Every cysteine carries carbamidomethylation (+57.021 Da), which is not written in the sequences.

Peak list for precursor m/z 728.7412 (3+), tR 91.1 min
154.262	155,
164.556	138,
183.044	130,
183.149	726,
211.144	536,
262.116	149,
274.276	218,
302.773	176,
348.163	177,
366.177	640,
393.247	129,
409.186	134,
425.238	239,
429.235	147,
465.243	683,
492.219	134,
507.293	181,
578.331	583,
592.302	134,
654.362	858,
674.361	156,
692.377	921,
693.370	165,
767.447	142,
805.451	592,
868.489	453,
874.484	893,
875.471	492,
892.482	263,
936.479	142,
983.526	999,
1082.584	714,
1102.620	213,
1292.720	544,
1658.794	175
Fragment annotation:
mz,ion
183.149,int PL-CO
211.144,int PL
262.116,int FN
348.163,b(3)-H2O+
366.177,b(3)+
393.247,y(3)+
409.186,int FNF
425.238,int PLVD
429.235,int LVDT
465.243,b(4)+
507.293,y(4)+
578.331,b(5)+
654.362,y(5)+
674.361,b(6)-H2O+
692.377,b(6)+
767.447,y(6)+
805.451,b(7)+
868.489,y(7)+
874.484,b(8)-H2O+
875.471,b(8)-NH3+
892.482,b(8)+
983.526,y(8)+
1082.584,y(9)+
1102.620,b(10)+
1292.720,y(11)+
Putative peptide: EVHVINISPLVDTIFNFVK
Est. probability: 0.99
PTMs: none | Elemental formula: C103H162N24O28 | Explained intensity: 88% | Bond coverage: 13 of 18 | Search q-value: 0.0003 | Observed mass: 2183.202 Da

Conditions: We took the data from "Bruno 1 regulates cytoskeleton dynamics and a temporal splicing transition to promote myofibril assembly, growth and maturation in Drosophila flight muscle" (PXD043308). Source species: Drosophila melanogaster. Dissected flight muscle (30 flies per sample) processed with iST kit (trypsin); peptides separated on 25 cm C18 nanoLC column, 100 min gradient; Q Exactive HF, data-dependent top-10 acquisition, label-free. Proteolytic enzyme: trypsin. Instrument and fragmentation method: Q Exactive HF, HCD.